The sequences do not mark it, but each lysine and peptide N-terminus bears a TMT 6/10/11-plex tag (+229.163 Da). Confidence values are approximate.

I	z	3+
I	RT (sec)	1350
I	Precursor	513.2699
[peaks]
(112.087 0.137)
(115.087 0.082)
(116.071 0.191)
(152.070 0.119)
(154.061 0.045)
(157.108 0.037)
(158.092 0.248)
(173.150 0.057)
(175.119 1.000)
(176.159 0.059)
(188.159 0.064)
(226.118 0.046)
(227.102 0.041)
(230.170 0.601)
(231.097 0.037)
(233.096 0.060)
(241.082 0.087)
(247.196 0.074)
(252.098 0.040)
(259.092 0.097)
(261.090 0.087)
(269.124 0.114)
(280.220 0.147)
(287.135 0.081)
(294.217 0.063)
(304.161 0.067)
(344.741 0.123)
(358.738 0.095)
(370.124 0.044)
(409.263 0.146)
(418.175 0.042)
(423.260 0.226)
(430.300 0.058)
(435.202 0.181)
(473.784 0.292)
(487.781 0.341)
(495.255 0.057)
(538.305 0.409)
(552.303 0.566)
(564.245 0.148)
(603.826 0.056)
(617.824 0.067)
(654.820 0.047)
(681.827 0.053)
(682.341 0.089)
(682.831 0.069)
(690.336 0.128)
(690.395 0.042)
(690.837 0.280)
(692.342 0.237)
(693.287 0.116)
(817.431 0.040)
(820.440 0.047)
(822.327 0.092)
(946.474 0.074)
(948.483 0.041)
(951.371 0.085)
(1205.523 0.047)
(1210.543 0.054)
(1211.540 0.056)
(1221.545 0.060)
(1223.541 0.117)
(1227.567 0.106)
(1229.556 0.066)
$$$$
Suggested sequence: KEEEEMER
Probability correct: 99%
Modified residues: only the fixed ones
Molecular formula: C58[13C]8H110N14[15N]2O23S
Monoisotopic mass: 1536.7860 Da
Share of listed intensity explained: 55%
Cleavages seen: 7 of 7
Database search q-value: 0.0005
From protein: Cupin type-1 domain-containing protein (KIW84_024656, A0A9D5BCZ9)
Residues: 729-736
Protein's organism: Pisum sativum
Order not fixed by the main ion series: none
Labelled peaks: y1 at 175.119, whole tag at 230.170, b5^2 at 552.303, b4^2 at 487.781, y1-17 at 158.092, b3^2 at 423.260, y3 at 435.202, y4 at 564.245, immonium R-17 at 112.087, y5 at 693.287, internal EE at 259.092, b2^2 at 358.738, y6 at 822.327, b7^2 at 682.341, internal EE-18 at 241.082, internal EM at 261.090, y7 at 951.371, y2-17 at 287.135, b6^2 at 617.824, y2 at 304.161, b1^2 at 294.217, internal EM-28 at 233.096, y3-17 at 418.175, y1-18 at 157.108, internal EE-28 at 231.097

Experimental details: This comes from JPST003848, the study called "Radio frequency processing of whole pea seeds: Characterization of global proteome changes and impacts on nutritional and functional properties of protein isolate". In terms of species, the sample is from Lathyrus oleraceus subsp. oleraceus. Conditions of this sample: material: seed protein isolate. The protease used was trypsin. Fragmentation: HCD; instrument: Q Exactive.